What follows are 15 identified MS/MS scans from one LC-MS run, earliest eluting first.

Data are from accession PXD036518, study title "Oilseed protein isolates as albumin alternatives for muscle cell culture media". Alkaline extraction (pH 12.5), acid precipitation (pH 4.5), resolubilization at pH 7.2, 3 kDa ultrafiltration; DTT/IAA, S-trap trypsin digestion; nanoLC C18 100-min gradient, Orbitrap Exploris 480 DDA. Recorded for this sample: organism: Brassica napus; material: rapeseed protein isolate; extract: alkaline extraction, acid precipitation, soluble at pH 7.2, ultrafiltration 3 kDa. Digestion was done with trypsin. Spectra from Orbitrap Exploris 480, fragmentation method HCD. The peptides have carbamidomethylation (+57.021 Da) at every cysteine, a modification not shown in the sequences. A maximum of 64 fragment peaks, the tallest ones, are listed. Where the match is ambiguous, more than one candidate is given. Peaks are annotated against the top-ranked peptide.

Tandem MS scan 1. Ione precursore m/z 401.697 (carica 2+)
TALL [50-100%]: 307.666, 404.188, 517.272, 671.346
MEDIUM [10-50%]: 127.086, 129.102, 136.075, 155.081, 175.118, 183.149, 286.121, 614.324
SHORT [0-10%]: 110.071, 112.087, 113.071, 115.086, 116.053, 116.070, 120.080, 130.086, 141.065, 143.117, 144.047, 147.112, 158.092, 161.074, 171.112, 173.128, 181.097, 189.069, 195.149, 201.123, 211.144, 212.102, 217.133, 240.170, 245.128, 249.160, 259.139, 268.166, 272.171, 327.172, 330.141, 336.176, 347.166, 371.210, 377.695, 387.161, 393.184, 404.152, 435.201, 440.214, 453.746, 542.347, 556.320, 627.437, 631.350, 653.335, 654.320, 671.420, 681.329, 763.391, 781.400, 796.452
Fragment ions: 175.118 [y1+ +R]; 347.166 [y3+ +GD]; 404.188 [y4+ +G]; 517.272 [y5+ +L]; 259.139 [y5++]; 614.324 [y6+ +P]; 307.666 [y6++]; 671.346 [y7+ +G]; 336.176 [y7++]; 189.069 [b2+ +MG]; 286.121 [b3+ +P]; 158.092 [y1-NH3+]; 330.141 [y3-NH3+]; 387.161 [y4-NH3+]; 653.335 [y7-H2O+]; 654.320 [y7-NH3+]; 327.172 [y7-H2O++]; 161.074 [a2+]; 393.184 [p-NH3++]; 127.086 [internal-GP-CO]; 143.117 [internal-LG-CO]; 155.081 [internal-GP]; 171.112 [internal-LG]; 183.149 [internal-PL-CO]; 211.144 [internal-PL]; 268.166 [internal-GPL]; 440.214 [internal-PLGGD]; 112.087 [R-NH3 immonium]
Leading candidate: MGPLGGDR (99%)
Elemental formula: C32H55N11O11S
Calculated mass: 801.3803 Da
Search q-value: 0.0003
Precursor neutral mass: 801.379 Da

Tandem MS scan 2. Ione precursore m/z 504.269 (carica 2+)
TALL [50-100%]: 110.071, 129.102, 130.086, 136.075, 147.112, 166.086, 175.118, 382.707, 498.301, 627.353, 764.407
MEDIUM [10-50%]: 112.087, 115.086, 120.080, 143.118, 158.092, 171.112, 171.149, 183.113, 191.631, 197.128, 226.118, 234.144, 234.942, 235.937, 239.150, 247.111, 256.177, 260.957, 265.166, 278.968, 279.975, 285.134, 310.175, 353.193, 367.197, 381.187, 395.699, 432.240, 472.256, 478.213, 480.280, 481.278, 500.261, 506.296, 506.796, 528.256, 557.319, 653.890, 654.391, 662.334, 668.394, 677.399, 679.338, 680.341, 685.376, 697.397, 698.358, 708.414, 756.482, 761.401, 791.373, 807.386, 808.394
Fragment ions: 147.112 [y1+ +K]; 310.175 [y2+ +Y]; 367.197 [y3+ +G]; 480.280 [y4+ +I]; 627.353 [y5+ +F]; 764.407 [y6+ +H]; 382.707 [y6++]; 432.240 [y7++ +V]; 381.187 [b4+]; 528.256 [b5+ +F]; 698.358 [b7+ +IG]; 129.102 [y1-H2O+]; 130.086 [y1-NH3+]; 226.118 [b3-H2O+]; 353.193 [a4+]; 500.261 [a5+]; 110.071 [H immonium]; 120.080 [F immonium]; 136.075 [Y immonium]
Leading candidate: GSVHFIGYK (99%)
Elemental formula: C48H70N12O12
Calculated mass: 1006.5236 Da
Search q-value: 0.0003
Precursor neutral mass: 1006.523 Da

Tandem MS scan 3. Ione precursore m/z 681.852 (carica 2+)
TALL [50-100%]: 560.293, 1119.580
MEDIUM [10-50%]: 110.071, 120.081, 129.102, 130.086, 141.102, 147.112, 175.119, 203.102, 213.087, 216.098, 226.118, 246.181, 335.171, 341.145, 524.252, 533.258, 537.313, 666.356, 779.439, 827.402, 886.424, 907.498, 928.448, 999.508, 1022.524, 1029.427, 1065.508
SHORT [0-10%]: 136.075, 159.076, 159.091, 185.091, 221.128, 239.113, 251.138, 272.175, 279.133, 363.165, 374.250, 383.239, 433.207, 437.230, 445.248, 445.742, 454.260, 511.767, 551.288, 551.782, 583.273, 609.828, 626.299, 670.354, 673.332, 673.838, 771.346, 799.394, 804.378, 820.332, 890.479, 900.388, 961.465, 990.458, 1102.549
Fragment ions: 175.119 [y1+ +R]; 374.250 [y3+ +AK]; 537.313 [y4+ +Y]; 666.356 [y5+ +E]; 779.439 [y6+ +L]; 907.498 [y7+ +Q]; 1022.524 [y8+ +D]; 511.767 [y8++]; 1119.580 [y9+ +P]; 560.293 [y9++]; 609.828 [y10++ +V]; 890.479 [y7-NH3+]; 445.248 [y7-H2O++]; 445.742 [y7-NH3++]; 1102.549 [y9-NH3+]; 551.288 [y9-H2O++]; 551.782 [y9-NH3++]; 226.118 [b3-H2O+]; 185.091 [internal-PD-CO]; 213.087 [internal-PD]; 341.145 [internal-PDQ]; 583.273 [internal-PDQLE]; 136.075 [Y immonium]
Leading candidate: GSVPDQLEYAKR (99%)
Elemental formula: C59H95N17O20
Calculated mass: 1361.6939 Da
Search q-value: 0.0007
Precursor neutral mass: 1361.689 Da
Probable co-eluting peptide: LWHTHEWEVK [z=2] - 147.112 [y1+]; 246.181 [y2+]; 437.230 [b3+]; 804.378 [b6+]; 827.402 [y6+]; 928.448 [y7+]; 990.458 [b7+]; 1065.508 [y8+]

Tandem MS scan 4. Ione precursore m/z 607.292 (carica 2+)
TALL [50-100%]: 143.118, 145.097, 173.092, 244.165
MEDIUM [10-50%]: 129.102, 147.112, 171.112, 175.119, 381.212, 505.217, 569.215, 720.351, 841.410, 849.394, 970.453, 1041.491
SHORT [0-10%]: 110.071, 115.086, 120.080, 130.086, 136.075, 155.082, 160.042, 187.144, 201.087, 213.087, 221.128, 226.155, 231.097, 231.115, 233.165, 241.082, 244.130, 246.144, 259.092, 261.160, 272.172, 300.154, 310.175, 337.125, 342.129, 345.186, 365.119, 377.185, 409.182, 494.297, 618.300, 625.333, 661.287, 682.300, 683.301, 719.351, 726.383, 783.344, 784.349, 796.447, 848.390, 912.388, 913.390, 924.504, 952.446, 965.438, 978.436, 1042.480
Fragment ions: 147.112 [y1+ +K]; 310.175 [y2+ +Y]; 381.212 [y3+ +A]; 494.297 [y4+ +I]; 625.333 [y5+ +M]; 726.383 [y6+ +T]; 841.410 [y7+ +D]; 970.453 [y8+ +E]; 1041.491 [y9+ +A]; 173.092 [b2+ +TA]; 244.130 [b3+ +A]; 129.102 [y1-H2O+]; 130.086 [y1-NH3+]; 952.446 [y8-H2O+]; 155.082 [b2-H2O+]; 145.097 [a2+]; 136.075 [Y immonium]
Leading candidate: TAAEDTMIAYK (99%)
Elemental formula: C52H84N12O19S
Calculated mass: 1212.5696 Da
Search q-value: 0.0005
Precursor neutral mass: 1212.569 Da

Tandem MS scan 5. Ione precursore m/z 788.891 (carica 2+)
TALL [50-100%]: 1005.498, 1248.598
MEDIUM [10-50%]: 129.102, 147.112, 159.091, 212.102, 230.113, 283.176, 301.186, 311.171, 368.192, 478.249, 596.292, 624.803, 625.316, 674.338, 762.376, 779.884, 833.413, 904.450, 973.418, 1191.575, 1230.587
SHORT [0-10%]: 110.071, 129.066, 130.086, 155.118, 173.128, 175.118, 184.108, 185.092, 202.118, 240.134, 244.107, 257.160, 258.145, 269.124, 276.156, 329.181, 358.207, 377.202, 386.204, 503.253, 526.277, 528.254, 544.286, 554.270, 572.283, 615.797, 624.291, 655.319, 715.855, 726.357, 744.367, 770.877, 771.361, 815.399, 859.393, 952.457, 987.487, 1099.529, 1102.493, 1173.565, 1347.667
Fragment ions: 147.112 [y1+ +K]; 276.156 [y2+ +E]; 377.202 [y3+ +T]; 478.249 [y4+ +T]; 625.316 [y5+ +F]; 762.376 [y6+ +H]; 833.413 [y7+ +A]; 904.450 [y8+ +A]; 1005.498 [y9+ +T]; 503.253 [y9++]; 1191.575 [y10+ +W]; 596.292 [y10++]; 1248.598 [y11+ +G]; 624.803 [y11++]; 1347.667 [y12+ +V]; 674.338 [y12++]; 129.066 [b2+ +AG]; 230.113 [b3+ +T]; 329.181 [b4+ +V]; 386.204 [b5+ +G]; 572.283 [b6+ +W]; 744.367 [b8+ +TA]; 815.399 [b9+ +A]; 952.457 [b10+ +H]; 1099.529 [b11+ +F]; 129.102 [y1-H2O+]; 130.086 [y1-NH3+]; 258.145 [y2-H2O+]; 987.487 [y9-H2O+]; 1173.565 [y10-H2O+]; 1230.587 [y11-H2O+]; 615.797 [y11-H2O++]; 715.855 [y13-H2O++]; 212.102 [b3-H2O+]; 311.171 [b4-H2O+]; 368.192 [b5-H2O+]; 554.270 [b6-H2O+]; 655.319 [b7-H2O+]; 726.357 [b8-H2O+]; 202.118 [a3+]; 301.186 [a4+]; 358.207 [a5+]; 544.286 [a6+]; 779.884 [p-H2O++]; 244.107 [internal-GW]; 110.071 [H immonium]; 159.091 [W immonium]
Leading candidate: AGTVGWTAAHFTTEK (99%)
Elemental formula: C71H105N19O22
Calculated mass: 1575.7682 Da
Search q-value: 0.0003
Precursor neutral mass: 1575.767 Da

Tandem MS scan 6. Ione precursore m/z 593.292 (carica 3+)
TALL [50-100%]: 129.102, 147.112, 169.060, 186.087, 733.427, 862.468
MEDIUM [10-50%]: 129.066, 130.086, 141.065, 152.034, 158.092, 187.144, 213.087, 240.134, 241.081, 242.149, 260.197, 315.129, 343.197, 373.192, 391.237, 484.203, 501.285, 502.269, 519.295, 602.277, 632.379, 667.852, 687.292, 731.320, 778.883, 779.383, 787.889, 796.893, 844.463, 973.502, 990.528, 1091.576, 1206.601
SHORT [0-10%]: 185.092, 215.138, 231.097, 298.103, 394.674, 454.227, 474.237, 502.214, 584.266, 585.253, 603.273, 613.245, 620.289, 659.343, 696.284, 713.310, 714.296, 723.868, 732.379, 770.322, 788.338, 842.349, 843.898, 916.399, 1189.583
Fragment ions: 147.112 [y1+ +K]; 260.197 [y2+ +L]; 391.237 [y3+ +M]; 519.295 [y4+ +Q]; 632.379 [y5+ +L]; 733.427 [y6+ +T]; 862.468 [y7+ +E]; 990.528 [y8+ +Q]; 1091.576 [y9+ +T]; 1206.601 [y10+ +D]; 667.852 [y11++ +K]; 732.379 [y12++ +E]; 796.893 [y13++ +E]; 186.087 [b2+ +GQ]; 315.129 [b3+ +E]; 687.292 [b6+ +EKD]; 788.338 [b7+ +T]; 394.674 [b7++]; 916.399 [b8+ +Q]; 129.102 [y1-H2O+]; 130.086 [y1-NH3+]; 501.285 [y4-H2O+]; 502.269 [y4-NH3+]; 844.463 [y7-H2O+]; 973.502 [y8-NH3+]; 1189.583 [y10-NH3+]; 659.343 [y11-NH3++]; 787.889 [y13-H2O++]; 169.060 [b2-NH3+]; 298.103 [b3-NH3+]; 158.092 [a2+]; 187.144 [internal-TL-CO]; 213.087 [internal-ET-H2O]; 215.138 [internal-TL]; 231.097 [internal-ET]; 242.149 [internal-LQ]; 343.197 [internal-TLQ]; 373.192 [internal-LQM]; 474.237 [internal-TLQM]; 502.214 [internal-EEKD]
Leading candidate: GQEEKDTQETLQMLK (99%)
Elemental formula: C73H124N20O29S
Calculated mass: 1776.8564 Da
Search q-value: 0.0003
Precursor neutral mass: 1776.854 Da

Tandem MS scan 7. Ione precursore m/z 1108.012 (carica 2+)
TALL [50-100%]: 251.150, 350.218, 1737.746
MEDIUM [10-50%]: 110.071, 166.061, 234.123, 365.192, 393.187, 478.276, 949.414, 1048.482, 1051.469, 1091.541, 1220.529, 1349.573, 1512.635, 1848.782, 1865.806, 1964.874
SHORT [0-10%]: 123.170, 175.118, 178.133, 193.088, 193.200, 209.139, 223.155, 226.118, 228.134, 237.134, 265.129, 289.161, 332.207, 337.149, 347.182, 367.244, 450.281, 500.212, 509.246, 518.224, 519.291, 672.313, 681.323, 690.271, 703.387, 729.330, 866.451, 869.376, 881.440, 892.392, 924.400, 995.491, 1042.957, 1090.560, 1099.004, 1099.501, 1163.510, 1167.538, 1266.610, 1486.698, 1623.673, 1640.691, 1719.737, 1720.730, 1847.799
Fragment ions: 175.118 [y1+ +R]; 289.161 [y3+ +GG]; 509.246 [y5+ +GY]; 672.313 [y6+ +Y]; 729.330 [y7+ +G]; 892.392 [y8+ +Y]; 949.414 [y9+ +G]; 1048.482 [y10+ +V]; 1163.510 [y11+ +D]; 1220.529 [y12+ +G]; 1349.573 [y13+ +E]; 1512.635 [y14+ +Y]; 1640.691 [y15+ +Q]; 1737.746 [y16+ +P]; 869.376 [y16++]; 1865.806 [y17+ +Q]; 1964.874 [y18+ +V]; 1051.469 [y19++ +H]; 251.150 [b2+ +IH]; 350.218 [b3+ +V]; 478.276 [b4+ +Q]; 703.387 [b6+ +PQ]; 866.451 [b7+ +Y]; 995.491 [b8+ +E]; 1167.538 [b10+ +GD]; 1266.610 [b11+ +V]; 1486.698 [b13+ +GY]; 1623.673 [y15-NH3+]; 1719.737 [y16-H2O+]; 1720.730 [y16-NH3+]; 1847.799 [y17-H2O+]; 1848.782 [y17-NH3+]; 924.400 [y17-H2O++]; 1042.957 [y19-NH3++]; 332.207 [b3-H2O+]; 223.155 [a2+]; 450.281 [a4+]; 1099.004 [p-H2O++]; 1099.501 [p-NH3++]; 209.139 [internal-HV-CO]; 226.118 [internal-QP]; 228.134 [internal-VQ]; 237.134 [internal-HV]; 365.192 [internal-HVQ]; 518.224 [internal-PQYE]; 690.271 [internal-PQYEGD]; 110.071 [H immonium]
Leading candidate: IHVQPQYEGDVGYGYGYGGR (99%)
Elemental formula: C100H139N27O31
Calculated mass: 2214.0130 Da
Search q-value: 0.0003
Source protein: (rape) hypothetical protein (DARMORV10_C09P03710.1, A0A816IPR8)
Position in protein: 17-36
Precursor neutral mass: 2214.009 Da

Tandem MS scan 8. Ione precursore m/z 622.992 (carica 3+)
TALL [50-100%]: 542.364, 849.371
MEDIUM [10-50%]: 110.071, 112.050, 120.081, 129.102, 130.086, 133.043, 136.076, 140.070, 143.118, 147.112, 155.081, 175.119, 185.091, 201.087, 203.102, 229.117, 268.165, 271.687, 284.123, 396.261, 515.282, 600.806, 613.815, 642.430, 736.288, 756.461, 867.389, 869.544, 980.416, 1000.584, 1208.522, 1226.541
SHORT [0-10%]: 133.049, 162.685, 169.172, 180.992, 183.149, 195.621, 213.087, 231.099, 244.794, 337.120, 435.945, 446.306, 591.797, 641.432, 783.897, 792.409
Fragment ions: 147.112 [y1+ +K]; 542.364 [y5+]; 271.687 [y5++]; 641.432 [y6+ +V]; 756.461 [y7+ +D]; 869.544 [y8+ +L]; 1000.584 [y9+ +M]; 231.099 [b2+ +ET]; 867.389 [b8+]; 1226.541 [b11+ +MLD]; 129.102 [y1-H2O+]; 130.086 [y1-NH3+]; 213.087 [b2-H2O+]; 284.123 [b3-H2O+]; 736.288 [b7-H2O+]; 849.371 [b8-H2O+]; 980.416 [b9-H2O+]; 1208.522 [b11-H2O+]; 203.102 [a2+]; 155.081 [internal-PG]; 201.087 [internal-AE]; 229.117 [internal-LD]; 268.165 [internal-PGL]; 396.261 [internal-PGLK]; 110.071 [H immonium]
Leading candidate: ETAEGHEIMLDVPGLKK (90%)
Elemental formula: C81H135N21O27S
Calculated mass: 1865.9557 Da
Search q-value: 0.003
Precursor neutral mass: 1865.954 Da

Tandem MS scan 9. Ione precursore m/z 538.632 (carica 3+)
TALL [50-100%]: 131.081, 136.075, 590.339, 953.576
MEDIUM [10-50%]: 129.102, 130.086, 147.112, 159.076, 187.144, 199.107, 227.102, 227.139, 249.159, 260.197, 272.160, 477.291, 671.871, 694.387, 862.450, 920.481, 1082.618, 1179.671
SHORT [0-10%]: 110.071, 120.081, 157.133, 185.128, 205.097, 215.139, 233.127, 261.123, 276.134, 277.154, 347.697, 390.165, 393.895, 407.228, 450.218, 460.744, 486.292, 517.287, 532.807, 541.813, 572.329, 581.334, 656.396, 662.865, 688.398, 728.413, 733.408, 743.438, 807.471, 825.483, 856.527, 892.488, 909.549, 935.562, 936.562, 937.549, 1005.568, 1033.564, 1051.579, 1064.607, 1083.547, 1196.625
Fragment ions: 147.112 [y1+ +K]; 260.197 [y2+ +I]; 486.292 [y4+ +PE]; 743.438 [y6+ +RT]; 856.527 [y7+ +I]; 953.576 [y8+ +P]; 477.291 [y8++]; 1082.618 [y9+ +E]; 541.813 [y9++]; 1179.671 [y10+ +P]; 590.339 [y10++]; 671.871 [y11++ +Y]; 728.413 [y12++ +L]; 159.076 [b2+ +SA]; 272.160 [b3+ +L]; 129.102 [y1-H2O+]; 130.086 [y1-NH3+]; 935.562 [y8-H2O+]; 1064.607 [y9-H2O+]; 532.807 [y9-H2O++]; 581.334 [y10-H2O++]; 662.865 [y11-H2O++]; 131.081 [a2+]; 157.133 [internal-AL-CO]; 185.128 [internal-AL]; 199.107 [internal-TP]; 227.102 [internal-PE]; 233.127 [internal-YP-CO]; 249.159 [internal-LY-CO]; 261.123 [internal-YP]; 277.154 [internal-LY]; 390.165 [internal-YPE]; 694.387 [internal-PEPIRT]; 136.075 [Y immonium]; 936.562 [y8-H2O+ isotope]
Leading candidate: SALYPEPIRTPEIK (99%)
Elemental formula: C74H120N18O22
Calculated mass: 1612.8825 Da
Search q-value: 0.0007
Precursor neutral mass: 1612.874 Da

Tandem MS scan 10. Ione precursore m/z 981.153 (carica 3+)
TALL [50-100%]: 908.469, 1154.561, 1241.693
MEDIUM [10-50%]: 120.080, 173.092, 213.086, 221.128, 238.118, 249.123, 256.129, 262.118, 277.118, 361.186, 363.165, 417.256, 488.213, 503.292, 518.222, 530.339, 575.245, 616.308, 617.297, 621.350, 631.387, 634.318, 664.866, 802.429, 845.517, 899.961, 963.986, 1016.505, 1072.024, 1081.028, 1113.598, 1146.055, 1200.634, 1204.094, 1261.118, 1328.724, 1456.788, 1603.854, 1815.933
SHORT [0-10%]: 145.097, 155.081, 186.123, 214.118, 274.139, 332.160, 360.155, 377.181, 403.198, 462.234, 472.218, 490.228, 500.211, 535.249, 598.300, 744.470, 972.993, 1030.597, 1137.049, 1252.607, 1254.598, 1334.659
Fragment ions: 417.256 [y3+ +NRK]; 530.339 [y4+ +I]; 631.387 [y5+ +T]; 744.470 [y6+ +I]; 845.517 [y7+ +T]; 1030.597 [y9+ +GQ]; 1241.693 [y11+ +PN]; 621.350 [y11++]; 1328.724 [y12+ +S]; 664.866 [y12++]; 1456.788 [y13+ +Q]; 1603.854 [y14+ +F]; 802.429 [y14++]; 1815.933 [y16+ +PD]; 908.469 [y16++]; 972.993 [y17++ +E]; 1016.505 [y18++ +S]; 1081.028 [y19++ +E]; 1154.561 [y20++ +F]; 1204.094 [y21++ +V]; 1261.118 [y22++ +N]; 1334.659 [y23++ +F]; 173.092 [b2+ +AT]; 274.139 [b3+ +T]; 535.249 [b5+ +FN]; 634.318 [b6+ +V]; 899.961 [y16-NH3++]; 963.986 [y17-H2O++]; 1072.024 [y19-H2O++]; 1146.055 [y20-NH3++]; 1252.607 [y22-NH3++]; 155.081 [b2-H2O+]; 256.129 [b3-H2O+]; 403.198 [b4-H2O+]; 518.222 [b5-NH3+]; 616.308 [b6-H2O+]; 617.297 [b6-NH3+]; 145.097 [a2+]; 186.123 [internal-NV-CO]; 213.086 [internal-PD]; 214.118 [internal-NV]; 221.128 [internal-TF-CO]; 249.123 [internal-TF]; 262.118 [internal-FN]; 277.118 [internal-FE]; 360.155 [internal-PDF]; 361.186 [internal-FNV]; 363.165 [internal-TFN]; 462.234 [internal-TFNV]; 488.213 [internal-PDFQ]; 490.228 [internal-NVFE]; 575.245 [internal-PDFQS]; 120.080 [F immonium]
Leading candidate: ATTFNVFESEPDFQSPNGQTITINRK (99%)
Elemental formula: C129H197N35O44
Calculated mass: 2940.4254 Da
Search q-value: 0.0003
Precursor neutral mass: 2940.437 Da

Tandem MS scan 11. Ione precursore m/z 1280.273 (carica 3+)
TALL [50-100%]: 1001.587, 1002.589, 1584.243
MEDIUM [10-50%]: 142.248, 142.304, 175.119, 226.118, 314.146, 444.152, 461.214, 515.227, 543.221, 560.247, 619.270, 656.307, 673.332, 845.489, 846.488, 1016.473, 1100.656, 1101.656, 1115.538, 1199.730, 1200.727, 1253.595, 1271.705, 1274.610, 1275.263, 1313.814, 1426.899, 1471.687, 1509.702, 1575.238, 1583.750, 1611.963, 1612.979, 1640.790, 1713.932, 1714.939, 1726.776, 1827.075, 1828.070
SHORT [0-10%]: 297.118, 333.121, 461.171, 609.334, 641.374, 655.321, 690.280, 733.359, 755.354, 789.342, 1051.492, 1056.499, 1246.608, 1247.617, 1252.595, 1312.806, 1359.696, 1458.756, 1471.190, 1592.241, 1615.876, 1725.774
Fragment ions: 175.119 [y1+ +R]; 461.214 [y4+ +NGD]; 690.280 [y6+ +ND]; 789.342 [y7+ +V]; 1016.473 [y9+ +QV]; 1115.538 [y10+ +V]; 1252.595 [y11+ +H]; 1509.702 [y14+ +GEA]; 755.354 [y14++]; 1725.774 [y16+ +TD]; 1471.190 [y27++]; 1583.750 [y29++ +PQ]; 314.146 [b3+ +QNA]; 560.247 [b5+ +M(ox)V]; 673.332 [b6+ +L]; 1575.238 [y29-NH3++]; 297.118 [b3-NH3+]; 444.152 [b4-NH3+]; 543.221 [b5-NH3+]; 609.334 [b6-CH4SO+]; 655.321 [b6-H2O+]; 656.307 [b6-NH3+]; 1274.610 [p-NH3+++]; 333.121 [internal-NAM(ox)]; 1253.595 [y11+ isotope]; 1471.687 [y27++ isotope]; 1584.243 [y29++ isotope]; 1726.776 [y16+ isotope]
Leading candidate: QNAM(ox)VLPQWNANANAVLYVTDGEAHVQVVNDNGDR (90%)
Elemental formula: C163H252N50O56S
Calculated mass: 3837.8129 Da
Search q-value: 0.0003
Precursor neutral mass: 3837.797 Da

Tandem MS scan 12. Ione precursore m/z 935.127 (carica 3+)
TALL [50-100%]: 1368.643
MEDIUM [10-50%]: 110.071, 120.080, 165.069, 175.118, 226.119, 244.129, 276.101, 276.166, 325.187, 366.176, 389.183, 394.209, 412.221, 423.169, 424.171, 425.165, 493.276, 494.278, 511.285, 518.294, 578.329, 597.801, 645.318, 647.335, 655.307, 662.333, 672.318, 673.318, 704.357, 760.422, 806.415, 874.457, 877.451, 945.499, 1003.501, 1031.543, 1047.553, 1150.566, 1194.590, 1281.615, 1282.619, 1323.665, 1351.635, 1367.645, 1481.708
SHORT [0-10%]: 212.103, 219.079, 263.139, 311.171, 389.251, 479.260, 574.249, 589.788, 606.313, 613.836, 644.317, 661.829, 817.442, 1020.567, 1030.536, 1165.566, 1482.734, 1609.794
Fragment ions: 175.118 [y1+ +R]; 276.166 [y2+ +T]; 389.251 [y3+ +I]; 518.294 [y4+ +E]; 647.335 [y5+ +E]; 760.422 [y6+ +I]; 874.457 [y7+ +N]; 1003.501 [y8+ +E]; 1150.566 [y9+ +F]; 1281.615 [y10+ +M]; 1368.643 [y11+ +S]; 1609.794 [y13+ +QI]; 366.176 [b3+ +LDH]; 479.260 [b4+ +L]; 578.329 [b5+ +V]; 806.415 [b7+ +NN]; 877.451 [b8+ +A]; 1047.553 [b10+ +GI]; 1194.590 [b11+ +M(ox)]; 597.801 [b11++]; 661.829 [b12++ +Q]; 1030.536 [b10-NH3+]; 219.079 [internal-SM]; 276.101 [internal-M(ox)Q]; 389.183 [internal-IM(ox)Q]; 110.071 [H immonium]; 120.080 [F immonium]; 662.333 [b12++ isotope]; 1282.619 [y10+ isotope]
Leading candidate: LDHLVNNAGIM(ox)QISMFENIEEITR (99%)
Elemental formula: C120H195N33O40S2
Calculated mass: 2802.3681 Da
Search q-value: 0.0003
Precursor neutral mass: 2802.359 Da

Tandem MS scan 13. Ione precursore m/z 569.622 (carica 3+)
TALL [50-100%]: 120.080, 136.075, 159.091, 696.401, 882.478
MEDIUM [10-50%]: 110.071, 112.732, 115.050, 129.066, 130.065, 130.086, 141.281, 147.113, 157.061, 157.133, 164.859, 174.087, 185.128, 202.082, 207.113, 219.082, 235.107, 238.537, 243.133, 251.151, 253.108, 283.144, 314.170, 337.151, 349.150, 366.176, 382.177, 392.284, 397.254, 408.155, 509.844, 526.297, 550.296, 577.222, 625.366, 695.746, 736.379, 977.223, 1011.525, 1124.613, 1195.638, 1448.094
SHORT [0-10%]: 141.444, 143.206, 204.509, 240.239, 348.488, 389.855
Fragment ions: 147.113 [y1+ +K]; 397.254 [y3+ +HL]; 526.297 [y4+ +E]; 625.366 [y5+ +V]; 696.401 [y6+ +A]; 882.478 [y7+ +W]; 1011.525 [y8+ +E]; 1124.613 [y9+ +L]; 1195.638 [y10+ +A]; 202.082 [b2+ +NS]; 349.150 [b3+ +F]; 130.086 [y1-NH3+]; 174.087 [a2+]; 157.133 [internal-AL-CO]; 185.128 [internal-AL]; 207.113 [internal-SF-CO]; 235.107 [internal-SF]; 243.133 [internal-LE]; 251.151 [internal-HL]; 314.170 [internal-ALE]; 366.176 [internal-VEH]; 382.177 [internal-FYA]; 110.071 [H immonium]; 120.080 [F immonium]; 136.075 [Y immonium]; 159.091 [W immonium]
Leading candidate: NSFYALEWAVEHLK (99%)
Elemental formula: C81H115N19O22
Calculated mass: 1705.8464 Da
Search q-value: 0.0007
Precursor neutral mass: 1705.844 Da

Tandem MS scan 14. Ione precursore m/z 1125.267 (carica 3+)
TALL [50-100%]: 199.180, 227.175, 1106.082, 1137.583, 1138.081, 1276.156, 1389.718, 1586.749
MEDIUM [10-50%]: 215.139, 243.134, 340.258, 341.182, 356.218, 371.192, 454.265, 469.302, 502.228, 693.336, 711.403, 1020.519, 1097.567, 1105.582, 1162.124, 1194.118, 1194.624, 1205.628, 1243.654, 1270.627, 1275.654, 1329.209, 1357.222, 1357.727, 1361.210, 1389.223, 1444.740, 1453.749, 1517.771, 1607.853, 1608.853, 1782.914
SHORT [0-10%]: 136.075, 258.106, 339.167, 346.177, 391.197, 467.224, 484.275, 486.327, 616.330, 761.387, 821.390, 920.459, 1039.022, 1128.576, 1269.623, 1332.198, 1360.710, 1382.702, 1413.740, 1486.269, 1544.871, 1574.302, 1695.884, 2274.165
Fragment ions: 693.336 [y7+]; 821.390 [y8+ +Q]; 920.459 [y9+ +V]; 1269.623 [y12+ +SYV]; 1382.702 [y13+ +I]; 1607.853 [y15+ +PK]; 2274.165 [y21+]; 1137.583 [y21++]; 1194.118 [y22++ +L]; 1275.654 [y23++ +Y]; 1332.198 [y24++ +L]; 1360.710 [y25++ +G]; 1389.223 [y26++ +G]; 1517.771 [y28++ +EQ]; 1574.302 [y29++ +I]; 227.175 [b2+ +LI]; 340.258 [b3+ +I]; 469.302 [b4+ +E]; 711.403 [b7+ +QGG]; 1205.628 [y12-CH4SO+]; 1105.582 [y21-CH4SO++]; 1128.576 [y21-H2O++]; 1162.124 [y22-CH4SO++]; 1243.654 [y23-CH4SO++]; 1357.222 [y26-CH4SO++]; 1444.740 [y27-NH3++]; 199.180 [a2+]; 346.177 [internal-PTF]; 356.218 [internal-IIE]; 371.192 [internal-IEQ]; 391.197 [internal-GGLY]; 484.275 [internal-IIEQ]; 136.075 [Y immonium]; 1106.082 [y21-CH4SO++ isotope]; 1138.081 [y21++ isotope]; 1194.624 [y22++ isotope]; 1270.627 [y12+ isotope]; 1276.156 [y23++ isotope]; 1357.727 [y26-CH4SO++ isotope]; 1389.718 [y26++ isotope]; 1608.853 [y15+ isotope]
Leading candidate: LIIEQGGLYLPTFFSSPKISYVVQGM(ox)GISGR (99%)
Elemental formula: C156H245N37O44S
Calculated mass: 3372.7792 Da
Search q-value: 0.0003
Precursor neutral mass: 3372.779 Da

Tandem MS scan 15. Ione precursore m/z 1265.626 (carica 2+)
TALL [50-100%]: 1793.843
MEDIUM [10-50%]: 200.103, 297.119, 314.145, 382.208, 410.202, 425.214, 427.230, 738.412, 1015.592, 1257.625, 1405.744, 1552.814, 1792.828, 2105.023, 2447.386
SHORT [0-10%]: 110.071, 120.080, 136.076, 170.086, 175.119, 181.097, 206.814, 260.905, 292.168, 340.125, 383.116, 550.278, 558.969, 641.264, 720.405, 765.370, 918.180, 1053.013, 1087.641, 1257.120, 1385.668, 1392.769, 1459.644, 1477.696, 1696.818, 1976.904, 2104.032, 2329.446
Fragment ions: 175.119 [y1+ +R]; 550.278 [y4+ +PFM]; 765.370 [y6+ +TN]; 1792.828 [y15+]; 2104.032 [y18+ +PTI]; 200.103 [b2+ +QA]; 314.145 [b3+ +N]; 427.230 [b4+ +L]; 738.412 [b7+ +PTI]; 297.119 [b3-NH3+]; 410.202 [b4-NH3+]; 720.405 [b7-H2O+]; 1257.120 [p-NH3++]; 120.080 [F immonium]; 1257.625 [p-NH3++ isotope]
Leading candidate: QANLPTIPSTLEEELETNPFMR (90%)
Elemental formula: C110H176N28O38S
Calculated mass: 2529.2421 Da
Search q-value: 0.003
Precursor neutral mass: 2529.237 Da